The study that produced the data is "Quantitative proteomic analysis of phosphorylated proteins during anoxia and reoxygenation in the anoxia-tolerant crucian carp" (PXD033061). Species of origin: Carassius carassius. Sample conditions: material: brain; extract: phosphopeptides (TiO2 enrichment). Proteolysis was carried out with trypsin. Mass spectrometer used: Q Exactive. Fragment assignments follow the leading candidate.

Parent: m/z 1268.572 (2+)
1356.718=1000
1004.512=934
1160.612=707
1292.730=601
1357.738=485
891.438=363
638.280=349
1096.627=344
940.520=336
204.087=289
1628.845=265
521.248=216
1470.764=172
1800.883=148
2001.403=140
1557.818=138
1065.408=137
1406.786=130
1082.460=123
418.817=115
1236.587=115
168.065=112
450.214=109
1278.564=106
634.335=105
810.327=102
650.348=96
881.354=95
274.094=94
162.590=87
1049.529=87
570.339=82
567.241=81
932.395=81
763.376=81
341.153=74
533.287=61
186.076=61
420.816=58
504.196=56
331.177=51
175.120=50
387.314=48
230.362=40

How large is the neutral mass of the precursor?
M = (m/z − 1.00728) × 2 = 2535.129 Da.

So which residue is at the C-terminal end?
Arginine [R].

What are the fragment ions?
175.12 is y1 +R, 450.21 is y3 +M[Oxidation]Q, 521.25 is y4 +A, 634.34 is y5 +L, 763.38 is y6 +E, 891.44 is y7 +Q, 1004.51 is y8 +L, 1160.61 is y10 +GV, 1356.72 is y12 +PV, 1470.76 is y13 +N, 1557.82 is y14 +S, 1628.85 is y15 +A, 1800.88 is y17 +GD, 1049.53 is y20^2 +PEA, 570.34 is y5-CH4SO, 940.52 is y8-CH4SO, 1292.73 is y12-CH4SO, 1406.79 is y13-CH4SO, 567.24 is b6-H3PO4, 638.28 is b7-H3PO4, 810.33 is b9-H3PO4, 881.35 is b10-H3PO4, 1082.46 is b12-H3PO4, 1278.56 is b14-H3PO4

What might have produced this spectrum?
DGVS[Phospho]PEAGDASNPVGVLQELAM[Oxidation]QR (confidence 0.99)

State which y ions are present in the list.
y1, y3, y4, y5, y6, y7, y8, y10, y12, y13, y14, y15, y17 and y20.

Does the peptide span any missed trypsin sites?
The peptide contains none.